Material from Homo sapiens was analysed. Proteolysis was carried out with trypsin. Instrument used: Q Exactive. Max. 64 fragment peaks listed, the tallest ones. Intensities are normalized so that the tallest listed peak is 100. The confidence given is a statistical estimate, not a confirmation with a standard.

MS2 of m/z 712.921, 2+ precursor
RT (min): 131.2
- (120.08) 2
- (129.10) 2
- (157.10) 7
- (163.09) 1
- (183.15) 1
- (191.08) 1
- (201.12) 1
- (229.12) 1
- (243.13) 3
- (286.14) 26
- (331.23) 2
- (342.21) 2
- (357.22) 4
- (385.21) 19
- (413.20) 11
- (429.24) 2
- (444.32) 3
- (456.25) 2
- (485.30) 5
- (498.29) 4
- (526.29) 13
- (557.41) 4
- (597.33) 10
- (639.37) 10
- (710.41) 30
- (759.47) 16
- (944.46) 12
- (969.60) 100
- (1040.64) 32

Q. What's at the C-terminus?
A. Lysine, i.e. K.

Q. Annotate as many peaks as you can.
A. 331.23 y3 +AIK, 444.32 y4 +I, 557.41 y5 +I, 759.47 y7 +SD, 969.60 y9 +PI, 485.30 y9 2+, 1040.64 y10 +A, 157.10 b1 +[Carbamyl]-L, 286.14 b2 +E, 385.21 b3 +V, 456.25 b4 +A, 129.10 a1, 357.22 a3, 201.12 int. IS, 229.12 int. EV, 342.21 int. DII, 413.20 int. PISD, 429.24 int. ISDI, 526.29 int. PISDI, 639.37 int. PISDII

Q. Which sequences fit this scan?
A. [Carbamyl]-LEVAPISDIIAIK, 85%; alternatively other, 15%